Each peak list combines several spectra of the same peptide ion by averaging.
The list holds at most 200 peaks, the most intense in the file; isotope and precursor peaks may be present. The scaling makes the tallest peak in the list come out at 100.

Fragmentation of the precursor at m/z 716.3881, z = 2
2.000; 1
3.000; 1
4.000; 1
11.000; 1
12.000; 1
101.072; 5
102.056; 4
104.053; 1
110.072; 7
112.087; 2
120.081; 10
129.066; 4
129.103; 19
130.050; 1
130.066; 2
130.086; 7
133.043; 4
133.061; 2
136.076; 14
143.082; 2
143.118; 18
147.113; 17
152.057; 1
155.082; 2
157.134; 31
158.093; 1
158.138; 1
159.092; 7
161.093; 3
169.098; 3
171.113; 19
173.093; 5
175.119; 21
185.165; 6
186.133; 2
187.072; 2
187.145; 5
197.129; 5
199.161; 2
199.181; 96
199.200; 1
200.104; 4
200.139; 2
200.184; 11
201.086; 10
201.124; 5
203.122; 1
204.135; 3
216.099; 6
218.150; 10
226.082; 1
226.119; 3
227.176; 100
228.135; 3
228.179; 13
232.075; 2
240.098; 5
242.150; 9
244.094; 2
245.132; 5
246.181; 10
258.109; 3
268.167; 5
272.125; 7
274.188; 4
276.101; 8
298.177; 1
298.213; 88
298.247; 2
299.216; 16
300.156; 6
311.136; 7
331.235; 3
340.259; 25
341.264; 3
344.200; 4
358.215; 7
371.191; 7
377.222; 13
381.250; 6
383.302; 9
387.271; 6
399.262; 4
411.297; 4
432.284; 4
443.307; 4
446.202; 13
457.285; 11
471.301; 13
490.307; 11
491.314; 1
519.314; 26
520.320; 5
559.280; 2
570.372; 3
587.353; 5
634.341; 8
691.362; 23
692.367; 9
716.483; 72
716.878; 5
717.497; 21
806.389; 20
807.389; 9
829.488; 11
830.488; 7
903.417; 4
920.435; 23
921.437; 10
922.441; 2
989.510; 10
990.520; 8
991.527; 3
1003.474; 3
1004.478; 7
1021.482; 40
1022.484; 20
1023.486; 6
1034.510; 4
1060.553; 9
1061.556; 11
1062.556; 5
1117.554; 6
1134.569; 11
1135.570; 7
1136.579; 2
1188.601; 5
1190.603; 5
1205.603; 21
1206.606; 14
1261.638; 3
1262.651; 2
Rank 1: IIAITNN(deam)GN(deam)STLAK 0.99
PTMs: deamidation on N7 and deamidation on N9; Elemental formula: C61H106N16O23; Calculated monoisotopic mass: 1430.7617 Da; Share of listed intensity explained: 51%; Bonds covered: 12 of 13
Ions assigned: 129.103 = y1-H2O+; 130.086 = y1-NH3+; 147.113 = y1+; 199.181 = a2+; 200.139 = y2-H2O+; 201.124 = y2-NH3+; 216.099 = int(TN); 218.150 = y2+; 227.176 = b2+; 228.179 = b2+ isotope; 298.213 = b3+; 299.216 = b3+ isotope; 331.235 = y3+; 383.302 = a4+; 399.262 = int(IAIT); 411.297 = b4+; 432.284 = y4+; 519.314 = y5+; 520.320 = y5+ isotope; 634.341 = y6+; 691.362 = y7+; 692.367 = y7+ isotope; 806.389 = y8+; 807.389 = y8+ isotope; 920.435 = y9+; 921.437 = y9+ isotope; 922.441 = y9+ 2nd isotope; 1003.474 = y10-H2O+; 1021.482 = y10+; 1022.484 = y10+ isotope; 1023.486 = y10+ 2nd isotope; 1134.569 = y11+; 1135.570 = y11+ isotope; 1136.579 = y11+ 2nd isotope; 1205.603 = y12+; 1206.606 = y12+ isotope

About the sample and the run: The sample was sourced from Escherichia coli. Acquired with HCD fragmentation.